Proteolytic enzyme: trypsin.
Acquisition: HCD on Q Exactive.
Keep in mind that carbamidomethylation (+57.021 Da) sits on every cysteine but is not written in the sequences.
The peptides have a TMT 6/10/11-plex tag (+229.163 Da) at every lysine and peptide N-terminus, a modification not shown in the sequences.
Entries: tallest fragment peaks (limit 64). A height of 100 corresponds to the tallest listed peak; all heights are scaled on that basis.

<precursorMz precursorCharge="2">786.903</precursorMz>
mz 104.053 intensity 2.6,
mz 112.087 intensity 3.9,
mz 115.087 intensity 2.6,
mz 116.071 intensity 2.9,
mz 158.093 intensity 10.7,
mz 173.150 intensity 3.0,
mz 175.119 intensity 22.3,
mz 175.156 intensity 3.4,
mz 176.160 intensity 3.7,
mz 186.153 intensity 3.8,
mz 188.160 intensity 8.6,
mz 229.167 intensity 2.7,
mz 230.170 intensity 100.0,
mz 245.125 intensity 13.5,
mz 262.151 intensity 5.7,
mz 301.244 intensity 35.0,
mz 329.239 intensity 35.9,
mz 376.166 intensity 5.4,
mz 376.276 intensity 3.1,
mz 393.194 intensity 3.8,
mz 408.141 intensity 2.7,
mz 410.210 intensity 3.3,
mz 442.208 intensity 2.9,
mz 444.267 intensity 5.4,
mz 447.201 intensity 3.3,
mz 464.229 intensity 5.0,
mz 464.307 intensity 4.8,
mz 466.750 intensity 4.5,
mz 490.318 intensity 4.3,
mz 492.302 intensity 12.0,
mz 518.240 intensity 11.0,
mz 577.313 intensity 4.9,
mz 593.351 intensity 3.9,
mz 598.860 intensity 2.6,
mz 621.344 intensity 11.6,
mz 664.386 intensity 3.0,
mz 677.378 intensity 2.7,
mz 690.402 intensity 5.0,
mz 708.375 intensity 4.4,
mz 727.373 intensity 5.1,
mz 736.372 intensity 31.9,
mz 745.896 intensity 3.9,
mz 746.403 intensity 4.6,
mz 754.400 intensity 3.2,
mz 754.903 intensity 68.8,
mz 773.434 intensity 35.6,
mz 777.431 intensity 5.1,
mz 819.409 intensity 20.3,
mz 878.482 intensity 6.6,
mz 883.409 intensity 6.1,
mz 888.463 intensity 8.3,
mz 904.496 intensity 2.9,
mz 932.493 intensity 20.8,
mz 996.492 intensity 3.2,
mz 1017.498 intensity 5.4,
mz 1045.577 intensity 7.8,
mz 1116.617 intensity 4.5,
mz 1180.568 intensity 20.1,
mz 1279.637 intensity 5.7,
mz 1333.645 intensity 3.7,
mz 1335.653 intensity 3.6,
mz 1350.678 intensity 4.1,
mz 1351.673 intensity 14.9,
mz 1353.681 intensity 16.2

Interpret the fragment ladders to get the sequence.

Given a precursor m/z of 786.903 and a charge of 2+, the neutral mass equals 1571.791 Da.

y-ion ladder, read starting at the C-terminus, from H2O plus a proton (19.018):
y1 175.119: +156.101 = R
y2 262.151: +87.032 = S
y3 393.194: +131.043 = M
y4 464.229: +71.035 = A
y5 577.313: +113.084 = L/I
y6 690.402: +113.089 = L/I
Final y -> MH+: 882.40 = a gap, not read here

b series, read from the N-terminus, starting from a proton (1.007):
b1 329.239: +328.232 = V with the terminal +229.16
b2 492.302: +163.063 = Y
b3 621.344: +129.042 = E
b4 736.372: +115.028 = D
b5 883.409: +147.037 = M(+15.99)
b6 996.492: +113.083 = L/I

VYEDM(ox)ILAMSR, calculated mass 1571.789 Da, is the peptide that was matched. The steps do not tell L from I, so the letters chosen there are not shown by the ladders.

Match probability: 99%
Fragment assignments: 104.053 -> immonium M, 112.087 -> immonium R-NH3, 158.093 -> y1-NH3, 175.119 -> y1, 230.170 -> tag ion, 245.125 -> y2-NH3, 262.151 -> y2, 301.244 -> a1, 329.239 -> b1, 376.166 -> y3-NH3, 393.194 -> y3, 408.141 -> YED internal, 447.201 -> y4-NH3, 464.229 -> y4, 464.307 -> a2, 492.302 -> b2, 577.313 -> y5, 593.351 -> a3, 621.344 -> b3, 690.402 -> y6, 708.375 -> a4, 736.372 -> b4, 754.903 -> precursor-CH4SO²⁺, 773.434 -> y7-CH4SO, 819.409 -> b5-CH4SO, 883.409 -> b5, 888.463 -> y8-CH4SO, 932.493 -> b6-CH4SO, 996.492 -> b6, 1017.498 -> y9-CH4SO, 1045.577 -> b7-CH4SO, 1116.617 -> b8-CH4SO, 1180.568 -> y10-CH4SO